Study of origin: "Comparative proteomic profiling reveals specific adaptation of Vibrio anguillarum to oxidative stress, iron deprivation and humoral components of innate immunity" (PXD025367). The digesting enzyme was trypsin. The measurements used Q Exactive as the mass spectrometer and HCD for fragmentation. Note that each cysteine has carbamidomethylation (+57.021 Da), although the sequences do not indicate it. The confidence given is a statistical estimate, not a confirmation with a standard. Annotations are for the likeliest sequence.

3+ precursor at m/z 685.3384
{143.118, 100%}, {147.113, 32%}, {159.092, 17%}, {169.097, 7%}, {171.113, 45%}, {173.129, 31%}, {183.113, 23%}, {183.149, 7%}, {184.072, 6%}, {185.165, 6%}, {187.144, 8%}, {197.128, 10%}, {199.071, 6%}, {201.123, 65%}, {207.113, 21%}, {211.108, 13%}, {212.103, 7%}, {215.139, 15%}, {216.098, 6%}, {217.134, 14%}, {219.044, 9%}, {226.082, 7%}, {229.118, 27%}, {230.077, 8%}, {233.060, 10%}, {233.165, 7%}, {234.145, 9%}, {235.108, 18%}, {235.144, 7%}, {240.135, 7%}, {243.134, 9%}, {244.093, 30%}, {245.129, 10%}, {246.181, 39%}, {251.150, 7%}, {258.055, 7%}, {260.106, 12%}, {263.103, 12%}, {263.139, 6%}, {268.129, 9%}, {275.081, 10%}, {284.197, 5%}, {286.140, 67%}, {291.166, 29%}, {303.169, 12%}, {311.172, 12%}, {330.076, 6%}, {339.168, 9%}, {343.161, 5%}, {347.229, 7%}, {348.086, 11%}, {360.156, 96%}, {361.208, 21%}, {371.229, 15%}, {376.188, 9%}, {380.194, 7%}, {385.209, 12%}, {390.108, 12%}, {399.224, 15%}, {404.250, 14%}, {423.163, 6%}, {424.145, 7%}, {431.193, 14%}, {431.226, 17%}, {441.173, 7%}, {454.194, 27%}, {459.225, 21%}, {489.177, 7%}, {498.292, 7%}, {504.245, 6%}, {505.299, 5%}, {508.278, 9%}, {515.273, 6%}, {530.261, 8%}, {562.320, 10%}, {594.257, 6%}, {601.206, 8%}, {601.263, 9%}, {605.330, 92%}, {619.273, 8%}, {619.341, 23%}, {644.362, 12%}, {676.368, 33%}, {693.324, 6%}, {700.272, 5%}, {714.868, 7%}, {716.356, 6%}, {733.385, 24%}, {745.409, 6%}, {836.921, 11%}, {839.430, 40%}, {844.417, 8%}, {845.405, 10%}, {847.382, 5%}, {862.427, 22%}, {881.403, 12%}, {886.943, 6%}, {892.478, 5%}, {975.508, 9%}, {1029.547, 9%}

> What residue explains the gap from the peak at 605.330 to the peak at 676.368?
Gap 71.038: alanine (A), residue mass 71.037.

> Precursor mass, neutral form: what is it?
Mass (neutral) 2052.993 Da, computed as (m/z − 1.00728) × 3.

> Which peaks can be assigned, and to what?
147.113 y1 +K; 246.181 y2 +V; 361.208 y3 +D; 508.278 y4 +F; 605.330 y5 +P; 303.169 y5^2+; 676.368 y6 +A; 839.430 y7 +Y; 171.113 b2 +GI; 286.140 b3 +D; 399.224 b4 +I; 498.292 b5 +V; 268.129 b3-H2O; 143.118 a2; 371.229 a4; 244.093 internal DGA; 360.156 internal PFD; 390.108 internal CND; 431.193 internal APFD; 431.226 internal VYAP; 459.225 internal PFDV; 489.177 internal VCND

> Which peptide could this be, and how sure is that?
GIDIVCNDGATVYAPFDVK
Certainty: confident
Alternatives: none close
Apparently also in the isolation window: GIITGWGWGVHFTPAESLK (3+), giving 284.197 b3; 347.229 y3; 644.362 y6; 745.409 y7; 892.478 y8